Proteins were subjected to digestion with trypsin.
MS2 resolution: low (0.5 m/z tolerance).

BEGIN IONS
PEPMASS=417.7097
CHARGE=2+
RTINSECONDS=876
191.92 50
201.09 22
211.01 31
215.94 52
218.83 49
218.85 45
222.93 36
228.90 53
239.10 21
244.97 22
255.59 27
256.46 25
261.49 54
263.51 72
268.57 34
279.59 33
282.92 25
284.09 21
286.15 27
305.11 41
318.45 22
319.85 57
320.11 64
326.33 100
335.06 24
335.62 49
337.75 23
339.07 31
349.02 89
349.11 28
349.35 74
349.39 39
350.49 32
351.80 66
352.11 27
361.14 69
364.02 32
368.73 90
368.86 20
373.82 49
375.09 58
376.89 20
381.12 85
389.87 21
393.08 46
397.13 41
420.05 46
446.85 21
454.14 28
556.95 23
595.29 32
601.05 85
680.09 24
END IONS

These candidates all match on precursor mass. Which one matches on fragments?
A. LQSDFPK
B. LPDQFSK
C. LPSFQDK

B = LPDQFSK. Matched b and y ions: 1 for A, 7 for B and 3 for C.

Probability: 90%
Marked peaks:
381.12 → y(3)
361.14 → y(6)^2
211.01 → b(2)
454.14 → b(4)